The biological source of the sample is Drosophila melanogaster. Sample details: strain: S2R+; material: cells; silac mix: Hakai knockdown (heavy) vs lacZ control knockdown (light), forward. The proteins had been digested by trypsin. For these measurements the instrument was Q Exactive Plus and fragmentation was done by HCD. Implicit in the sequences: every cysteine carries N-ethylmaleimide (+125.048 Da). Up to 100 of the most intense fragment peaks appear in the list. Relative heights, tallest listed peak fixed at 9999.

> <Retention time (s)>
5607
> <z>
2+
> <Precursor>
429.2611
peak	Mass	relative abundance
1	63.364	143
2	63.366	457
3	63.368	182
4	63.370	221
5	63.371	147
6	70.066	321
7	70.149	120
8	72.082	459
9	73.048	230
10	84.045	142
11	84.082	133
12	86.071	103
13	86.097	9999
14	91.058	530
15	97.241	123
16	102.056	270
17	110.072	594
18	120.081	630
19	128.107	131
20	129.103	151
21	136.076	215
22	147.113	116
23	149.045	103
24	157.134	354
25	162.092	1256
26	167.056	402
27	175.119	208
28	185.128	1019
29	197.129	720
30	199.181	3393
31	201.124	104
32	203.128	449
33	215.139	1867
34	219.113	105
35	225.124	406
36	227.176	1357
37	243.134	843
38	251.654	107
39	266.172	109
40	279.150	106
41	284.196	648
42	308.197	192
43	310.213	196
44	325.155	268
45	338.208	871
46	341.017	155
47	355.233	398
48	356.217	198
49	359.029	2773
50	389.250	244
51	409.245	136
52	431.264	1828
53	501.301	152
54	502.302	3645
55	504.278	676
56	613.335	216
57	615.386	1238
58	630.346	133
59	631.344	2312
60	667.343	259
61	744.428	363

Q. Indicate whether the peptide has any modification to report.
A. Yes, report a heavy SILAC label on R7.

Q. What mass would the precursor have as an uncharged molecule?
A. By the relation M = (m/z − 1.00728) × 2, M is 856.508 Da.

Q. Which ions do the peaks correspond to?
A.
185.128: y1+ +R[Label:13C(6)15N(4)]
355.233: y3+ +GL
502.302: y4+ +F
251.654: y4++
631.344: y5+ +E
744.428: y6+ +L
227.176: b2+ +LL
356.217: b3+ +E
613.335: y5-H2O+
338.208: b3-H2O+
199.181: a2+
215.139: LE-CO internal
225.124: LE-H2O internal
243.134: LE internal
84.045: immonium E-H2O
86.097: immonium L/I
102.056: immonium E
120.081: immonium F

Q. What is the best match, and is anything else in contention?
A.
* LLEFGLR[Label:13C(6)15N(4)] (confidence 98%)

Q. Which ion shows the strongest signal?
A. m/z 86.097 is identified as immonium L/I, representing the immonium ion of leucine or isoleucine.

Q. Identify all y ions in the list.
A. y1, y3, y4, y5 and y6.

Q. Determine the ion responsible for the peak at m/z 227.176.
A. The ion b2+ accounts for m/z 227.176: the first 2 residues (LL), charge 1+.